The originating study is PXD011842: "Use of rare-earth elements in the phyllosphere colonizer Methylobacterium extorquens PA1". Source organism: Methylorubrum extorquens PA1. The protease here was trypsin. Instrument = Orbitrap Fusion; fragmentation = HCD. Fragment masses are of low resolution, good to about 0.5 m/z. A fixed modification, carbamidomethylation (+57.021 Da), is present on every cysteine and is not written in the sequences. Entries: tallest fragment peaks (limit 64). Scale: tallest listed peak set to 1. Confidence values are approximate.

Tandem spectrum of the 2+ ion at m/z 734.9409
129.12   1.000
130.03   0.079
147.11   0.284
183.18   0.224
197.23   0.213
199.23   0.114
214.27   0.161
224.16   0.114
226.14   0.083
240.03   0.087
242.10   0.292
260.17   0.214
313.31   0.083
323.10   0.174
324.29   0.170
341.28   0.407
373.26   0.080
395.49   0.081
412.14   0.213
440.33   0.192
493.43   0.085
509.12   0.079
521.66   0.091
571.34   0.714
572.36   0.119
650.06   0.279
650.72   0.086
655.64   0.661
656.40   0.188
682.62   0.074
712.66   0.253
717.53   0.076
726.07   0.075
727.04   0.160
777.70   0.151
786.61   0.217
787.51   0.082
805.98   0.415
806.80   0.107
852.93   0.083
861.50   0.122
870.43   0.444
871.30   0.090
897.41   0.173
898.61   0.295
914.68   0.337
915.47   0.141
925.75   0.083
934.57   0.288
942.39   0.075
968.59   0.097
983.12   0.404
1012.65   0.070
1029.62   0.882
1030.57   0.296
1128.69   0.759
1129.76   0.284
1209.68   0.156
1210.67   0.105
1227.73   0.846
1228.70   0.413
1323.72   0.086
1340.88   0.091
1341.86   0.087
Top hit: KIVVDQSQPTLIK 0.99
Chemical formula: C66H117N17O20 | Monoisotopic mass: 1467.8661 Da | Precursor error: +0.8 ppm | Share of listed intensity explained: 60%
What each peak is:
129.12 y1-H2O
147.11 y1
214.27 a2
224.16 b2-H2O
242.10 b2
260.17 y2
313.31 a3
323.10 b3-H2O
341.28 b3
373.26 y3
440.33 b4
571.34 y5
572.36 y5 isotope
682.62 y6-NH3
726.07 parent-H2O++
786.61 y7
787.51 y7 isotope
898.61 b8
914.68 y8
1012.65 y9-NH3
1029.62 y9
1030.57 y9 isotope
1128.69 y10
1129.76 y10 isotope
1209.68 b11
1210.67 b11 isotope
1227.73 y11
1228.70 y11 isotope
1323.72 y12-NH3
1340.88 y12
1341.86 y12 isotope